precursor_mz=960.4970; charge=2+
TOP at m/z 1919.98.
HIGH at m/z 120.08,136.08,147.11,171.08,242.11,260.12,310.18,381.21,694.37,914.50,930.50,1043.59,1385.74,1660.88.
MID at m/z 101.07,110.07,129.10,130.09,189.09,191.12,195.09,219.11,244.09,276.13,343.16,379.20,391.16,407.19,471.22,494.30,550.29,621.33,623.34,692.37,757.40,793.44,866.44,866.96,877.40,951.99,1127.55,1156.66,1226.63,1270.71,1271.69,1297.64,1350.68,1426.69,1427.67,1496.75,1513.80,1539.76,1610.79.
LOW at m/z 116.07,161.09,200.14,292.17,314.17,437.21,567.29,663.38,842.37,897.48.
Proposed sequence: STAFQDNLIHVAELAYK
Estimated probability: 99%
Modified residues: none; Formula: C87H134N22O27; Monoisotopic mass: 1918.9789 Da; Error: +0.3 ppm; Source protein: Apolipoprotein Bb, tandem duplicate 1 isoform X1 (apobb.1, A0A8M2B7H0); Location: 1490-1506; Protein's organism: Danio rerio; Neutral mass: 1918.979 Da; Residues whose order the peaks leave open: S1-T2
Fragment ions:
101.07  Imm-Q
110.07  Imm-H
120.08  Imm-F
129.10  y1-H2O
130.09  y1-NH3
136.08  Imm-Y
147.11  y1
161.09  a2
171.08  b2-H2O
189.09  b2
191.12  int AF-CO
219.11  int AF
242.11  b3-H2O
244.09  int QD
260.12  b3
276.13  int FQ
292.17  y2-H2O
310.18  y2
314.17  int AEL
343.16  int DNL
379.20  a4
381.21  y3
391.16  int FQD
407.19  b4
437.21  int HVAE
471.22  int QDNL
494.30  y4
623.34  y5
694.37  y6
757.40  y13^2
793.44  y7
866.44  y15^2
877.40  b8
930.50  y8
951.99  precursor-NH3^2
1043.59  y9
1127.55  b10
1156.66  y10
1226.63  b11
1270.71  y11
1297.64  b12
1385.74  y12
1426.69  b13
1496.75  y13-NH3
1513.80  y13
1539.76  b14
1660.88  y14
1919.98  precursor

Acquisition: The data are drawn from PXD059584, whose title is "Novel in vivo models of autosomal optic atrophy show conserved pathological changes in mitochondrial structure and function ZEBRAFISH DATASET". Sample: Danio rerio. 25 larval heads lysed in LYSE buffer with beads and sonication; iST kit (PreOmics) digestion; C18 nano-LC (Ultimate 3000 RSLCnano) on Q Exactive, HCD; MaxQuant label-free quantification. enzyme=trypsin. The measurements were made on Q Exactive. Where isotope peaks gave a fragment's charge, it was converted to its singly charged m/z.